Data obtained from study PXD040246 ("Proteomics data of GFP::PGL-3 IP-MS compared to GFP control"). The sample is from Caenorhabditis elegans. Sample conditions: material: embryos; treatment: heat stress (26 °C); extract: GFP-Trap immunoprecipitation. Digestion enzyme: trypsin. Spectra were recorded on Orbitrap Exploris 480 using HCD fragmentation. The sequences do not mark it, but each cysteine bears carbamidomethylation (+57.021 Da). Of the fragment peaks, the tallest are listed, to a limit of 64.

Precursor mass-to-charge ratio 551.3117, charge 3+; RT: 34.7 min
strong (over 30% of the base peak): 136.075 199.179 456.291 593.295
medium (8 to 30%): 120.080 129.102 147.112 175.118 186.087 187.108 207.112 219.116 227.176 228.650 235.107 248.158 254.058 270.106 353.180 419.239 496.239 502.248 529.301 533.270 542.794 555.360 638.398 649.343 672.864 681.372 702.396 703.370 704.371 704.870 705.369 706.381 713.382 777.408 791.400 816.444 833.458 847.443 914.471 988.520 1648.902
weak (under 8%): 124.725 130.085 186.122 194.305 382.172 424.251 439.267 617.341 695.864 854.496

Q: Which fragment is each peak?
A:
- 147.112: y1 +K
- 248.158: y2 +T
- 496.239: y4 +TM[+15.9949]
- 593.295: y5 +P
- 706.381: y6 +I
- 777.408: y7 +A
- 914.471: y8 +H
- 542.794: y10^2 +GL
- 649.343: y12^2 +NV
- 713.382: y13^2 +Q
- 227.176: b2 +LI
- 129.102: y1-H2O
- 130.085: y1-NH3
- 704.371: y13-H2O^2
- 704.870: y13-NH3^2
- 199.179: a2
- 419.239: internal HAIP
- 705.369: y13-NH3^2 13C

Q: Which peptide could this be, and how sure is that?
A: LIQNVGLHAIPTM[+15.9949]TK, probability 99%

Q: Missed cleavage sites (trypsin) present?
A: There are none.